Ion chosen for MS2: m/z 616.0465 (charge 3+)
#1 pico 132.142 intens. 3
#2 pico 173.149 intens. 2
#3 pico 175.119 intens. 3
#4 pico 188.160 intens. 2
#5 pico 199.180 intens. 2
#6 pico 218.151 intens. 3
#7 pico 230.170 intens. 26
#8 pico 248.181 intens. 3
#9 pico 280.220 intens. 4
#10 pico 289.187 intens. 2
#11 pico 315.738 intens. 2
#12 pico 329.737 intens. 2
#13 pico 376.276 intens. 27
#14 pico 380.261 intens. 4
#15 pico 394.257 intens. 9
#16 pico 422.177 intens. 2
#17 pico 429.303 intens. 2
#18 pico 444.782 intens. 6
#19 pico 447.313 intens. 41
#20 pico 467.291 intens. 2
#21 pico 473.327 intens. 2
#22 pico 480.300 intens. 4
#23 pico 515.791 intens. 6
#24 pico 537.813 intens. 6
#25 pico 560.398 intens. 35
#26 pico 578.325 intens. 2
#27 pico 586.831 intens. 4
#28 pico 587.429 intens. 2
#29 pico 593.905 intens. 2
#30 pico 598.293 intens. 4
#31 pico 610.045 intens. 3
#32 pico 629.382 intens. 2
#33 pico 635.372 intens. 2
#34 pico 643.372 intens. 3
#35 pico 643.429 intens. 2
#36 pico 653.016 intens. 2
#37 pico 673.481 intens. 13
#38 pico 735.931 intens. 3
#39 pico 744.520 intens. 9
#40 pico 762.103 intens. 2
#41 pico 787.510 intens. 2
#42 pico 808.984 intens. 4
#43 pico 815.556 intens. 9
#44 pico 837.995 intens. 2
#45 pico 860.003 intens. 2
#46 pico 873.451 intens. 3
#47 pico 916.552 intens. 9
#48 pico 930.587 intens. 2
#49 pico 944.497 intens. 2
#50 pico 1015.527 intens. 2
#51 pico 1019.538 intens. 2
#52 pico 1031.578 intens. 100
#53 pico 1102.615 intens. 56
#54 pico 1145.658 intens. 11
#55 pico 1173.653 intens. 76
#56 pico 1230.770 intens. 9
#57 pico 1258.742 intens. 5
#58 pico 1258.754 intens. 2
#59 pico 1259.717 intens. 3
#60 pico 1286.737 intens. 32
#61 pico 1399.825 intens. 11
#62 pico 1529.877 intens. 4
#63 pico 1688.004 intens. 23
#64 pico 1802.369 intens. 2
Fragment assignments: 230.17 is whole tag, 329.74 is b2++, 376.28 is y1, 394.26 is b3++, 429.30 is y2-H2O, 447.31 is y2, 560.40 is y3, 578.33 is b7-H2O++, 587.43 is b1, 610.05 is parent-H2O+++, 673.48 is y4, 735.93 is b10++, 744.52 is y5, 787.51 is b3, 815.56 is y6, 916.55 is b4, 930.59 is y7, 1031.58 is b5, 1102.62 is b6, 1145.66 is a7, 1173.65 is b7, 1258.74 is a8, 1259.72 is y10, 1286.74 is b8, 1399.83 is b9
Proposed peptides:
1. (tmt)-K(tmt)AEEDAALLAK(tmt) (99%)
PTMs: a TMT 6/10/11-plex tag on the N-terminus, a TMT 6/10/11-plex tag on K1 and a TMT 6/10/11-plex tag on K11; Calculated mass: 1845.1180 Da; Error: -0.2 ppm; Explained intensity: 78%; Bonds covered: 10 of 10; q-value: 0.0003; Species: Canis lupus; Observed mass: 1845.118 Da; Order taken from the database: none

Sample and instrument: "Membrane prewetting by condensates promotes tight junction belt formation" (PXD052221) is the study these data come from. Sampled organism(s): Canis lupus familiaris. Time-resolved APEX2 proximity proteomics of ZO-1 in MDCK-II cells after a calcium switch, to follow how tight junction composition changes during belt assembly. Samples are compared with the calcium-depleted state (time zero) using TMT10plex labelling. Sample details: strain: MDCK-II. Proteolysis was carried out with trypsin. The experiment used Orbitrap Fusion Lumos as its mass spectrometer.